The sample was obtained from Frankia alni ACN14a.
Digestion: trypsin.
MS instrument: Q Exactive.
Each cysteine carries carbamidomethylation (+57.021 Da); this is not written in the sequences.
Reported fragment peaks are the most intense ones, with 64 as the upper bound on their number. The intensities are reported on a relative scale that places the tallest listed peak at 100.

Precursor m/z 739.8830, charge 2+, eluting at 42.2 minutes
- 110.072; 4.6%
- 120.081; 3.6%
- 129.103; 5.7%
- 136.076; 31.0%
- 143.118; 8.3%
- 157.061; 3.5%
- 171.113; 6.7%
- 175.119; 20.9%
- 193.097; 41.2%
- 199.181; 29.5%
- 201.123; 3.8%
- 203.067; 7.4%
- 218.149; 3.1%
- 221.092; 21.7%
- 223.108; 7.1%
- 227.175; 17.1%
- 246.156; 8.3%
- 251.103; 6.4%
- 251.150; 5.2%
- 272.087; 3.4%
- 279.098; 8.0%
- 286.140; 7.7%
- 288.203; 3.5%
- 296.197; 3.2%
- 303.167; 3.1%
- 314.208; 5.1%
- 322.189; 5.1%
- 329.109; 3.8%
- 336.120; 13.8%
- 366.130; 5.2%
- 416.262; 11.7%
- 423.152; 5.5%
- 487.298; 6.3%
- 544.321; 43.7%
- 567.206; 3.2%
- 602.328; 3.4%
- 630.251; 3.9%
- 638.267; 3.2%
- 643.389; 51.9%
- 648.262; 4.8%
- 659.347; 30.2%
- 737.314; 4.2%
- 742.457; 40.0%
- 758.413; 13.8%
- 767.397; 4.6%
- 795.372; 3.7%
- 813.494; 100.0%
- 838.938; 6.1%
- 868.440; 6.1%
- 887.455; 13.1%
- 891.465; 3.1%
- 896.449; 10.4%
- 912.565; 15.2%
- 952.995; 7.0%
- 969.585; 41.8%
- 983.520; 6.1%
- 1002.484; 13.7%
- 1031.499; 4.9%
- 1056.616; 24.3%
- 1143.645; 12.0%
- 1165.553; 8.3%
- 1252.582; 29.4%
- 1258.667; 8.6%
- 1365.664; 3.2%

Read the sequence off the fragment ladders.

The precursor, m/z 739.8830 with charge state 2+, has neutral mass 1477.751 Da.

y series, C-terminal residue first, counted from water plus a proton (19.018):
y1 175.119: +156.101 = R
y2 288.203: +113.084 = L/I
y(n) 416.262: +128.059 = a gap, perhaps Q, or A + G
y(n) 487.298: +71.036 = A
y(n) 544.321: +57.023 = G
y(n) 643.389: +99.068 = V
y(n) 742.457: +99.068 = V
y(n) 813.494: +71.037 = A
y(n) 912.565: +99.071 = V
y(n) 969.585: +57.020 = G
y(n) 1056.616: +87.031 = S
y(n) 1143.645: +87.029 = S
y(n) 1258.667: +115.022 = D
MH+ - last y ion: 220.09 = a gap, perhaps G + Y

b-ion ladder, read starting at the N-terminus, from a single proton (1.007):
b2 221.092: +220.085 = a gap, perhaps G + Y
b3 336.120: +115.028 = D
b4 423.152: +87.032 = S
b6 567.206: +144.054 = a gap, perhaps G + S
b8 737.314: +170.108 = a gap, perhaps A + V, or G + L/I

What the steps support is <220.085>DSSGVAVVGA<128.059>LR; they leave the rest open. Leu and Ile weigh the same, so both are written L.

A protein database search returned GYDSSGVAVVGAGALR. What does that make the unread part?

GY accounts for the 220.085 gap (calc. 220.085).
GA accounts for the 128.059 gap (calc. 128.059).
Its calculated mass is 1477.753 Da, and the precursor gives 1477.751.

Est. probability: 0.99
Assigned peaks: 136.076 = imm(Y) | 175.119 = y1 | 193.097 = a2 | 203.067 = internal DS | 221.092 = b2 | 251.103 = internal YD-CO | 279.098 = internal YD | 288.203 = y2 | 336.120 = b3 | 366.130 = internal YDS | 416.262 = y4 | 423.152 = b4 | 487.298 = y5 | 544.321 = y6 | 567.206 = b6 | 643.389 = y7 | 648.262 = b7-H2O | 737.314 = b8 | 742.457 = y8 | 813.494 = y9 | 912.565 = y10 | 969.585 = y11 | 1056.616 = y12 | 1143.645 = y13 | 1258.667 = y14
Another precursor seems to contribute: GLDYYTGTVYEAK [z=2] - 171.113 = b2 | 218.149 = y2 | 286.140 = b3 | 767.397 = y7 | 868.440 = y8 | 1031.499 = y9